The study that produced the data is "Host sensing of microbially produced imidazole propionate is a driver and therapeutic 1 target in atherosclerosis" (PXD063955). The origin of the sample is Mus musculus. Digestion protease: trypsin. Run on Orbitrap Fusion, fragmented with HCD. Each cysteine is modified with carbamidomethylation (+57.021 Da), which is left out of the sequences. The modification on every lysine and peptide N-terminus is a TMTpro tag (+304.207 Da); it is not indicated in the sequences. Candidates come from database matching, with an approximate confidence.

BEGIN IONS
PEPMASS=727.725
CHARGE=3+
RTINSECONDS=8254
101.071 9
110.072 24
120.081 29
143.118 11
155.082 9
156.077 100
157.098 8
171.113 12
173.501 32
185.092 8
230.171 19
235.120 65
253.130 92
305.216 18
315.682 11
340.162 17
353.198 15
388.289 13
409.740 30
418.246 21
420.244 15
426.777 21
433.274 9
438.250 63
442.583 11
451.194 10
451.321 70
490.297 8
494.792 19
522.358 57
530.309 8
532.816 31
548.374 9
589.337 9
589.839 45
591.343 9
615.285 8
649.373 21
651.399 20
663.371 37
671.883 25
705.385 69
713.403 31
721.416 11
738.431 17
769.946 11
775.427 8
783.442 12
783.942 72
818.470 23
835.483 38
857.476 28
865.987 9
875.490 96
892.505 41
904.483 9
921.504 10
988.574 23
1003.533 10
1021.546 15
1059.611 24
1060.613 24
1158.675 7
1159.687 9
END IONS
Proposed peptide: DKPDNFQLFQSPH, 99%
PTMs: only the fixed ones; Molecular formula: C87[13C]14H151N21[15N]4O28; Calculated mass: 2180.1511 Da; Bond coverage: 10 of 12; Observed mass: 2180.153 Da; Order taken from the database: P3-D4, Q7-L8
Annotated peaks: 156.077 y1 | 253.130 y2 | 783.942 b8^2 | 235.120 y2-H2O | 589.839 b5^2 | 663.371 b6^2 | 532.816 b4^2 | 120.081 Imm-F | 857.476 b9^2 | 110.072 Imm-H | 426.777 b2^2 | 305.216 tag ion | 340.162 y3 | 420.244 b1 | 451.194 y4-NH3 | 921.504 b10^2 | 101.071 Imm-Q | 775.427 b8-NH3^2 | 615.285 y5